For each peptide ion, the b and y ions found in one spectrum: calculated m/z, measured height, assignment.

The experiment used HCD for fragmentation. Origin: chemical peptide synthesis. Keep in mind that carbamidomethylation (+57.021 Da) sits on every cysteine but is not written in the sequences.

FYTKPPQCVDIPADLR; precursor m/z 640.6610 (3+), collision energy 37
175.119 19 y1
286.164 7 y5++
288.203 100 y2
311.139 8 b2
403.230 3 y3
412.187 3 b3
474.267 5 y4
571.320 49 y5
642.324 7 y11++
684.404 25 y6
690.851 35 y12++
754.898 2 y13++
799.431 21 y7
805.422 1 y14++
862.446 2 b7
898.499 6 y8
1058.530 8 y9
1186.589 2 y10
1236.572 2 b10
1283.641 7 y11
1380.694 3 y12

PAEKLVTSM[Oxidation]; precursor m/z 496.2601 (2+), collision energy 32
166.053 100 y1
169.097 30 b2
253.085 67 y2
298.140 24 b3
319.697 2 b6++
354.133 21 y3
370.221 2 b7++
413.737 2 b8++
426.235 25 b4
453.201 8 y4
539.319 30 b5
566.285 3 y5
638.387 30 b6
694.380 10 y6
739.435 17 b7
823.423 21 y7
826.467 10 b8
894.460 31 y8

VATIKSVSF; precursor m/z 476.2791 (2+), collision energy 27
166.086 61 y1
171.113 71 b2
253.118 46 y2
272.160 13 b3
385.245 4 b4
391.226 8 y7++
393.740 1 b8++
439.219 2 y4
513.340 2 b5
567.314 43 y5
600.372 12 b6
680.398 26 y6
699.440 8 b7
781.445 100 y7
786.472 16 b8
852.483 40 y8

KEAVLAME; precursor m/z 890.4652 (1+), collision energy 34
148.060 13 y1
258.145 88 b2
279.101 42 y2
329.182 88 b3
350.138 12 y3
428.250 100 b4
463.222 6 y4
541.334 87 b5
612.372 96 b6
743.412 44 b7

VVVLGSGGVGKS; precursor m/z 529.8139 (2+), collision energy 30
199.144 100 b2
234.145 3 y2
291.166 11 y3
298.213 49 b3
381.211 2 y9++
390.235 2 y4
411.297 4 b4
430.745 7 y10++
447.256 2 y5
480.280 2 y11++
504.278 7 y6
591.310 11 y7
648.331 84 y8
669.393 3 b8
761.415 59 y9
860.484 87 y10
959.552 5 y11

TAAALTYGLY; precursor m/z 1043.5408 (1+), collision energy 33
173.092 16 b2
182.081 18 y1
244.129 52 b3
295.165 16 y2
315.166 100 b4
352.187 9 y3
428.250 38 b5
515.250 11 y4
529.298 21 b6
616.298 10 y5
692.361 6 b7
749.383 26 b8
800.419 3 y7
862.467 4 b9

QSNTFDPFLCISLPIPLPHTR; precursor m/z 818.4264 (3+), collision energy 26
175.119 2 y1
216.098 5 b2
255.643 2 y4++
360.711 17 y6++
431.188 2 b4
465.780 13 y8++
510.278 13 y4
522.322 4 y9++
565.838 2 y10++
578.257 4 b5
622.380 1 y11++
623.362 1 y5
693.284 9 b6
702.395 3 y12++
720.415 43 y6
758.937 2 y13++
832.471 1 y14++
880.998 21 y15++
930.552 100 y8
937.405 6 b8
938.511 11 y16++
1012.045 8 y17++
1043.636 6 y9
1050.489 10 b9
1062.569 3 y18++
1130.668 12 y10
1163.107 2 y20++
1210.520 5 b10
1243.752 2 y11
1403.783 2 y12
1410.636 2 b12